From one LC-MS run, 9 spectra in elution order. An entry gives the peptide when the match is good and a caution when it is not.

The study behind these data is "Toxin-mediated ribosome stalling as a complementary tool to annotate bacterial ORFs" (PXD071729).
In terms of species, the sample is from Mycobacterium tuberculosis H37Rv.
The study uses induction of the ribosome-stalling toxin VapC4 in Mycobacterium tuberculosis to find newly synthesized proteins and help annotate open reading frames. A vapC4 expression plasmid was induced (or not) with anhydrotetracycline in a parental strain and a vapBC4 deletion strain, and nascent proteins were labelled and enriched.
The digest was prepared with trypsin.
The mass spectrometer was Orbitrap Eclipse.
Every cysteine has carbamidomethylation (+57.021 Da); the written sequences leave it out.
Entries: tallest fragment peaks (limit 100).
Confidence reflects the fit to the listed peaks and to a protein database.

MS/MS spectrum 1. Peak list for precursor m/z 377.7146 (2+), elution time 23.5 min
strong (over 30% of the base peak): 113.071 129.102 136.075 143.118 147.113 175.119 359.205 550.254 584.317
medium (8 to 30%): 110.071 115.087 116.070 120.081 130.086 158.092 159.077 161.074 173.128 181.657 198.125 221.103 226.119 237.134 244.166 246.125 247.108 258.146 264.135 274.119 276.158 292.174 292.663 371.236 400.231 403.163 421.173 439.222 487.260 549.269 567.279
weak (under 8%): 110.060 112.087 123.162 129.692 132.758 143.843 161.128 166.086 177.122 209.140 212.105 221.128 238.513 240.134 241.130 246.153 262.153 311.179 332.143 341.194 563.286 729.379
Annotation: 175.119 [y1 +R]; 262.153 [y2 +S]; 359.205 [y3 +P]; 487.260 [y4 +Q]; 584.317 [y5 +P]; 292.663 [y5²⁺]; 158.092 [y1-NH3]; 341.194 [y3-H2O]; 563.286 [b6-NH3]; 143.118 [a2]; 112.087 [imm(R-NH3)]
Peptide call: AVPQPSR [90%]
Bond coverage: 5 of 6
Taxon: Mycobacterium tuberculosis
Measured neutral mass: 753.415 Da

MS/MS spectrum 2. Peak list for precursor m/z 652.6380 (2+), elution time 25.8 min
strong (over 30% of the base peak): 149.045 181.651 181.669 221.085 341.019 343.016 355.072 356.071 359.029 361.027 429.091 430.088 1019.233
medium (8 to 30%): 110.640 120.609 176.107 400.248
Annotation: none
Peptide call: unidentified
Measured neutral mass: 1303.261 Da

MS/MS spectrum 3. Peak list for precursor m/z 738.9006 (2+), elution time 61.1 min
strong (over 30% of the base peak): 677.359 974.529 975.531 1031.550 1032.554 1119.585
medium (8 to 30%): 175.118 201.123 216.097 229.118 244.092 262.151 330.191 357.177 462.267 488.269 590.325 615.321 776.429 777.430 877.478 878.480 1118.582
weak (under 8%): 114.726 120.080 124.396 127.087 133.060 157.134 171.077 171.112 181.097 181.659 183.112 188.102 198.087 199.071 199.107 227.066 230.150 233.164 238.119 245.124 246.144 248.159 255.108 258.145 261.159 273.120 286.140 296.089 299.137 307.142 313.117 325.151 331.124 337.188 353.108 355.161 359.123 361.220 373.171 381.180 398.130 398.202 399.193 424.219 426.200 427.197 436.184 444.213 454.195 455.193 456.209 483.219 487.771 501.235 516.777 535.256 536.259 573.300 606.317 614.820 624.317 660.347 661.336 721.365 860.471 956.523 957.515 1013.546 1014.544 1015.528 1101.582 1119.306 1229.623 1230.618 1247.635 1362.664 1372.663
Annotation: none
Peptide call: no confident match
Measured neutral mass: 1475.787 Da
Part of the spectrum fits: LDQSGPTVSQTVSR [z=2] - 175.118 [y1]; 229.118 [b2]; 262.151 [y2]; 357.177 [b3]; 361.220 [y3]; 462.267 [y4]; 590.325 [y5]; 677.359 [y6]; 776.429 [y7]; 877.478 [y8]; 974.529 [y9]; 1031.550 [y10]; 1118.582 [y11]

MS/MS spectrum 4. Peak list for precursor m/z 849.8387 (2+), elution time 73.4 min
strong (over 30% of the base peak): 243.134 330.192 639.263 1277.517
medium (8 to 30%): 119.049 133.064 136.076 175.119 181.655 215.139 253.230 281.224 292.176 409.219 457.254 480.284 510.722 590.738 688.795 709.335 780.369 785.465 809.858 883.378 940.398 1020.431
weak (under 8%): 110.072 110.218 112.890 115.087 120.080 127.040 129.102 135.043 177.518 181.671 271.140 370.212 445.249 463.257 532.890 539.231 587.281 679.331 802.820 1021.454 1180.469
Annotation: none
Peptide call: no confident match
Measured neutral mass: 1697.663 Da

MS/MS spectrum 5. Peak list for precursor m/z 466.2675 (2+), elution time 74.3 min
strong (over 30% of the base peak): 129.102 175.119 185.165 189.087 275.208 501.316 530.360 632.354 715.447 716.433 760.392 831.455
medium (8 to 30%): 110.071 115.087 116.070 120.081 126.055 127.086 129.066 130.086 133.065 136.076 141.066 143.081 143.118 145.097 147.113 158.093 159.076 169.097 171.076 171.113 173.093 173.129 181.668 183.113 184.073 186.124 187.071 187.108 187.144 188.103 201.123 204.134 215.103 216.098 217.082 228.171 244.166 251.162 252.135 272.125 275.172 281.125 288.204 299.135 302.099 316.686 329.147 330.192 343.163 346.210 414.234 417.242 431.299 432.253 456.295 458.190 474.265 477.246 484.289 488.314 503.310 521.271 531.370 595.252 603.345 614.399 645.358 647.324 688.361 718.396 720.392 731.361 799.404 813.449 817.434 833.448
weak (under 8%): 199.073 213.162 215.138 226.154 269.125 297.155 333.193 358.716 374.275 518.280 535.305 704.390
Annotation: none
Peptide call: no reliable match
Measured neutral mass: 930.520 Da
Part of the spectrum fits: VDGEVGVKK [z=2] - 147.113 [y1]; 215.103 [b2]; 272.125 [b3]; 275.208 [y2]; 374.275 [y3]; 431.299 [y4]; 716.433 [y7]; 831.455 [y8]

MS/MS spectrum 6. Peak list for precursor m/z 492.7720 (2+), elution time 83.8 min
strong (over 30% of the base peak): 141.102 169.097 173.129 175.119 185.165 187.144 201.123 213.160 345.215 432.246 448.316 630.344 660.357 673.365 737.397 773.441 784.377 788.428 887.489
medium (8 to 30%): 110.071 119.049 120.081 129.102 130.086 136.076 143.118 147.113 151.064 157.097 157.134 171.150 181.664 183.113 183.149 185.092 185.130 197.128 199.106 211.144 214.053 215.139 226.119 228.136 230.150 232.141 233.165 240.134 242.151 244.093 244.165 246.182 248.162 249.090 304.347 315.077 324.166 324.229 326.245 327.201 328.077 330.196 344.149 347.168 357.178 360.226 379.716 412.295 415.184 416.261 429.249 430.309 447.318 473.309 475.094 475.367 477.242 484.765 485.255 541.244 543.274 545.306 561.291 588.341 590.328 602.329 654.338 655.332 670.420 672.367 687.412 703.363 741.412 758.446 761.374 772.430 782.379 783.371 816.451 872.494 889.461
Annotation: 147.113 [y1 +K]; 246.182 [y2 +V]; 360.226 [y3 +N]; 473.309 [y4 +I]; 588.341 [y5 +D]; 703.363 [y6 +D]; 816.451 [y7 +L]; 887.489 [y8 +A]; 169.097 [b2 +PA]; 129.102 [y1-H2O]; 130.086 [y1-NH3]; 141.102 [a2]
Peptide call: PALDDINVK [90%]
Bond coverage: 8 of 8
Measured neutral mass: 983.529 Da
Another precursor seems to contribute: LVIVESPTK [z=2] - 213.160 [b2]; 248.162 [y2]; 326.245 [b3]; 345.215 [y3]; 432.246 [y4]; 561.291 [y5]; 660.357 [y6]; 773.441 [y7]

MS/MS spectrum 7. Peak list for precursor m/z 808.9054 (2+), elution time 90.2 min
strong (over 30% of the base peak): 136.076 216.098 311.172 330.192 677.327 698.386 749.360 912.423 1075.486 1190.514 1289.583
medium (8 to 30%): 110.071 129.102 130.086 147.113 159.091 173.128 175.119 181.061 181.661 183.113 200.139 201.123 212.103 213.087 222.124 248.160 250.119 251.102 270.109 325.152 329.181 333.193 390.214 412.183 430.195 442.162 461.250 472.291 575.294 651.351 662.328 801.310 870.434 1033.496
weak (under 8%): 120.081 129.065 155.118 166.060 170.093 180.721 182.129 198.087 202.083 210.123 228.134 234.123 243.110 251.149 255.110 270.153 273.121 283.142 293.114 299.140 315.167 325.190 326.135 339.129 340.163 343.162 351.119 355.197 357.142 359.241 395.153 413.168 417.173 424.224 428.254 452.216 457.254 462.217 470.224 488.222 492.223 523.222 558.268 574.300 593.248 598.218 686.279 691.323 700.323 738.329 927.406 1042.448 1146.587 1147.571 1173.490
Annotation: 175.119 [y1 +R]; 472.291 [y4 +PVT]; 698.386 [y6 +PE]; 870.434 [y8 +GD]; 1033.496 [y9 +Y]; 1146.587 [y10 +I]; 201.123 [b2 +LS]; 355.197 [b4 +GP]; 470.224 [b5 +D]; 183.113 [b2-H2O]; 452.216 [b5-H2O]; 173.128 [a2]; 136.076 [imm(Y)]
Peptide call: LSGPDIYGDPEPVTR selected as M+1 [90%]
Bond coverage: 8 of 14
Measured neutral mass: 1615.796 Da (M+1 peak)
Another precursor seems to contribute: ISQVDYYSSNAGWK [z=2] - 147.113 [y1]; 329.181 [b3]; 333.193 [y2]; 390.214 [y3]; 428.254 [b4]; 461.250 [y4]; 575.294 [y5]; 662.328 [y6]; 749.360 [y7]; 912.423 [y8]; 1075.486 [y9]; 1190.514 [y10]; 1289.583 [y11]

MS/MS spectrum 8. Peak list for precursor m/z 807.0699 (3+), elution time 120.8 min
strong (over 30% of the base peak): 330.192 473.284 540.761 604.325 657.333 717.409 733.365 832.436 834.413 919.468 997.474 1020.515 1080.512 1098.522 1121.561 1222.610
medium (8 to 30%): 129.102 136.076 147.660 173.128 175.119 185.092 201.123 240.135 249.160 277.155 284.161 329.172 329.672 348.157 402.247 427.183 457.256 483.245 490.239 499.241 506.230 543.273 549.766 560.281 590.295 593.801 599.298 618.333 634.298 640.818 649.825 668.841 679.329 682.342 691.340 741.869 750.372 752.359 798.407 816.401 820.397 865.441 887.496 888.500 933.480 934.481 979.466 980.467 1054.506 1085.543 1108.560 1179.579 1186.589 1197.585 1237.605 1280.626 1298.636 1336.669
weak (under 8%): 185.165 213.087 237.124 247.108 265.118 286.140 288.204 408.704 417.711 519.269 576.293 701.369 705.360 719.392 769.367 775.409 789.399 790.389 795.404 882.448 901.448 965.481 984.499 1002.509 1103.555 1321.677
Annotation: none
Peptide call: not identified
Measured neutral mass: 2418.188 Da
Part of the spectrum fits: LVSAFQQLPDVDAVIYPPSGGSR [z=3] - 175.119 [y1]; 560.281 [y6]; 657.333 [y7]; 820.397 [y8]; 887.496 [b8]; 933.480 [y9]

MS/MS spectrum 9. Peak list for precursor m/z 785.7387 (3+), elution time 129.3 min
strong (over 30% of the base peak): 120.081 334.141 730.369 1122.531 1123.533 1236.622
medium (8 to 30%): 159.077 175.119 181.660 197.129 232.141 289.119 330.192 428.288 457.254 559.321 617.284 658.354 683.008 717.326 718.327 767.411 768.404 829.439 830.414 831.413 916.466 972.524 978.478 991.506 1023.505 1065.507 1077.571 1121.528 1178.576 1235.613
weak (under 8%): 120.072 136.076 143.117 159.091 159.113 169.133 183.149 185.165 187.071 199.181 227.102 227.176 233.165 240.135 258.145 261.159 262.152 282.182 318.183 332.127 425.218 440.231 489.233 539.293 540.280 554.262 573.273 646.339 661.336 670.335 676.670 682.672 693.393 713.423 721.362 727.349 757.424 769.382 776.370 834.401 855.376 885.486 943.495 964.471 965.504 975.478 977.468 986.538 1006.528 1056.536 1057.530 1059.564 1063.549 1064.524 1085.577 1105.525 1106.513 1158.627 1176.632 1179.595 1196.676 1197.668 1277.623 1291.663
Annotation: none
Peptide call: unassigned
Measured neutral mass: 2354.194 Da